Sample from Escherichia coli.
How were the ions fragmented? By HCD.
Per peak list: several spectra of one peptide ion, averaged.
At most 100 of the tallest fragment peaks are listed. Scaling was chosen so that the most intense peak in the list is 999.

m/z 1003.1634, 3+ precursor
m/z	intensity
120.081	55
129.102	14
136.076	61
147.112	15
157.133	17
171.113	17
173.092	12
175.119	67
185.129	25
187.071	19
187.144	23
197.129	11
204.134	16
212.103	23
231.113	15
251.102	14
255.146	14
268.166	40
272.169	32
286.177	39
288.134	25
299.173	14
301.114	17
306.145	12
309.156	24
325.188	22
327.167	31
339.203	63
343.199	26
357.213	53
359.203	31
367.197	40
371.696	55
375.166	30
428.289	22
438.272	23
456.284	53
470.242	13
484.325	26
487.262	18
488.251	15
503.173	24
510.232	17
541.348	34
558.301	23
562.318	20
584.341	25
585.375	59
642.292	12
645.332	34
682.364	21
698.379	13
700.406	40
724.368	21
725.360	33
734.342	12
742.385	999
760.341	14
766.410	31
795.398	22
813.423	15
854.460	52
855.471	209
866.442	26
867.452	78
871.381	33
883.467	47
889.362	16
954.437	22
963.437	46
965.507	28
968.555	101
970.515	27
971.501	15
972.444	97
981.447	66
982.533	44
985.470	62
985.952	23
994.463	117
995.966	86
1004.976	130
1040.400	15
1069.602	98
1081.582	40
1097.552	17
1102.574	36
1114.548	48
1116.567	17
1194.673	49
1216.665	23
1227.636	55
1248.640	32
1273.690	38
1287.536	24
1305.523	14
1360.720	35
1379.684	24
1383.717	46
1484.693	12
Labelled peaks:
175.119	y1 +R
272.169	y2 +P
359.203	y3 +S
487.262	y4 +Q
558.301	y5 +A
645.332	y6 +S
742.385	y7 +P
371.696	y7²⁺
855.471	y8 +I
968.555	y9 +L
1069.602	y10 +T
1216.665	y11 +F
1273.690	y12 +G
1360.720	y13 +S
185.129	b2 +AL
286.177	b3 +T
357.213	b4 +A
456.284	b5 +V
584.341	b6 +Q
698.379	b7 +N
883.467	b9 +NA
982.533	b10 +V
1097.552	b11 +D
1484.693	b15
255.146	y2-NH3
724.368	y7-H2O
725.360	y7-NH3
1004.976	y19-NH3²⁺
268.166	b3-H2O
339.203	b4-H2O
438.272	b5-H2O
795.398	b8-NH3
866.442	b9-NH3
965.507	b10-NH3
157.133	a2
428.289	a5
171.113	int. AV
173.092	int. TA
251.102	int. YS
288.134	int. GFT-H2O
299.173	int. AVQ
301.114	int. GQD
306.145	int. GFT
120.081	imm F
136.076	imm Y
Peptide candidates: {"ALTAVQNNAVDSGQDYSGFTLIPSAQSPR": "99%"}
Elemental formula: C129H203N37O46
Bonds covered: 23 of 28